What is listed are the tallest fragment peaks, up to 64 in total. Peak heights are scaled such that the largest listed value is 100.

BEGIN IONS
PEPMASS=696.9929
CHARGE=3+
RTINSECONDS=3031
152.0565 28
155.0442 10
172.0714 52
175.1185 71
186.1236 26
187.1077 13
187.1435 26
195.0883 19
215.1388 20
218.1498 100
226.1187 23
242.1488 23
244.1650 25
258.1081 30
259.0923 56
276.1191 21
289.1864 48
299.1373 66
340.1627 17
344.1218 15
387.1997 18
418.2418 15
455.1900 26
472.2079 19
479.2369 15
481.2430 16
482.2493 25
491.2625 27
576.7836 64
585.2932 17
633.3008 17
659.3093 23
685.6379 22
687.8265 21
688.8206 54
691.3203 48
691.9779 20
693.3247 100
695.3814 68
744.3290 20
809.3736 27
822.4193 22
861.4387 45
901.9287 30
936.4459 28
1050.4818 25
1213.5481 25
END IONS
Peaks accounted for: 218.1498 -> y2 +AK | 289.1864 -> y3 +A | 491.2625 -> y5 +AM | 693.3247 -> y7 +SD | 936.4459 -> y9 +DK | 1050.4818 -> y10 +N | 1213.5481 -> y11 +Y | 688.8206 -> y12 2+ +Y | 809.3736 -> y14 2+ +IQ | 901.9287 -> y16 2+ +GK | 172.0714 -> b2 +NG | 344.1218 -> b4 +DG | 472.2079 -> b5 +K | 585.2932 -> b6 +I | 744.3290 -> y13-NH3 2+ | 155.0442 -> b2-NH3 | 455.1900 -> b5-NH3 | 691.3203 -> prec-NH3 3+ | 186.1236 -> internal GK | 242.1488 -> internal IQ
Matches:
1. NGDGKIQYYNDKSDAMAAK | 0.99
Formula: C88H137N25O32S
Calculated mass: 2087.9582 Da
Explained intensity: 47%
Cleavages seen: 13 of 18
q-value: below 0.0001
Protein's organism: Ruegeria pomeroyi
Stretches of unproven order: N1-G2, D11-K12, S13-D14, A15-M16, A18-K19

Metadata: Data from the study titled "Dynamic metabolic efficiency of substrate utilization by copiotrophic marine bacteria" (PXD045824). Species in the dataset: Alteromonas macleodii and Ruegeria pomeroyi DSS-3. Sample details: strain: DSS-3; material: cells; medium: acetate. Enzyme: trypsin. Acquired on Orbitrap Fusion.